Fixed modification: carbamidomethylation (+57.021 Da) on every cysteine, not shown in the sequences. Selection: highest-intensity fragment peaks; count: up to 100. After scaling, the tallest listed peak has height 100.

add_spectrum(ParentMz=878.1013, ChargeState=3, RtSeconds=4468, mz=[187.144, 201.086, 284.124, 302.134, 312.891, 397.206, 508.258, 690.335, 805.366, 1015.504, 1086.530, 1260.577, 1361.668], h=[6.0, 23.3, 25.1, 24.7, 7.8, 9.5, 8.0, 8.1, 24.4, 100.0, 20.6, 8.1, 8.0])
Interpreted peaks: 690.335 -> y6 | 805.366 -> y7 +D | 1015.504 -> y9 +PL | 508.258 -> y9++ | 1086.530 -> y10 +A | 1361.668 -> y13 +TSS | 201.086 -> b2 +AE | 302.134 -> b3 +T | 284.124 -> b3-H2O | 397.206 -> b4-H2O
Possible sequences: {"AETISTADQLQLTSSAPLDQQTDAK": "90%"}
Precursor error: -2.1 ppm; Intensity explained: 92%; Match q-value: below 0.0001; Protein: Lysozyme (atlA, B0I2Y7); Location: 131-155; Taxon: Streptococcus mutans; Observed mass: 2631.282 Da

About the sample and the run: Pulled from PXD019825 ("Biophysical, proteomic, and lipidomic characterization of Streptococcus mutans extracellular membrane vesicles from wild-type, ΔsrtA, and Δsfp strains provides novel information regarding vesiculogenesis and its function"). The sample was obtained from Streptococcus mutans serotype C. Protein digestion was performed with trypsin. The experiment used Q Exactive HF as its mass spectrometer.